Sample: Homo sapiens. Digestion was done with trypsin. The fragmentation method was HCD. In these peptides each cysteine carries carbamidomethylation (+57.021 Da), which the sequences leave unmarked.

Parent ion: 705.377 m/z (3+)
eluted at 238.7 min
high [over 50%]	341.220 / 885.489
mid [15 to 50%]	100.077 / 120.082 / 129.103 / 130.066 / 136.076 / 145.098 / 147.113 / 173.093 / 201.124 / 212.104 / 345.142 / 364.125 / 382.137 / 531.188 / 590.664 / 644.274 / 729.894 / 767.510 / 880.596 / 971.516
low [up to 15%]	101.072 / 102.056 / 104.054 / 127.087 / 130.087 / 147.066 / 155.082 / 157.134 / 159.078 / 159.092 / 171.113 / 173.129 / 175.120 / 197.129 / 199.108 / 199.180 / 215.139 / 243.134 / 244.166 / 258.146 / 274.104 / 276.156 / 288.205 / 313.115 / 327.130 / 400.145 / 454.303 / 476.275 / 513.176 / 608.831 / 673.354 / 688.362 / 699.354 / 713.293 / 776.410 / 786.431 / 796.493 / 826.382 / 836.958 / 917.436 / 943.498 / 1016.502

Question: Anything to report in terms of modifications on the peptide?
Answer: The answer is no.

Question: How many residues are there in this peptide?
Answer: Its length is 20 residues.

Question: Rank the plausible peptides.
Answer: ATGDPTLLELGRDAVESIEK
How sure: 99%

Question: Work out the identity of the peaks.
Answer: 102.056 = imm. E; 129.103 = y1-H2O; 130.066 = y2-NH3²⁺; 130.087 = y1-NH3; 145.098 = a2; 147.113 = y1; 155.082 = b2-H2O; 159.078 = internal-TG; 171.113 = internal-LG; 173.093 = b2; 173.129 = internal-SI-CO; 197.129 = internal-TL-H2O; 199.108 = internal-PT; 201.124 = internal-SI; 212.104 = b3-H2O; 215.139 = internal-TL; 243.134 = internal-LE; 258.146 = y2-H2O; 274.104 = internal-TGD; 276.156 = y2; 327.130 = b4-H2O; 345.142 = b4; 476.275 = y4; 608.831 = y11²⁺; 673.354 = y12²⁺; 729.894 = y13²⁺; 786.431 = y14²⁺; 836.958 = y15²⁺; 885.489 = y16²⁺; 971.516 = y18²⁺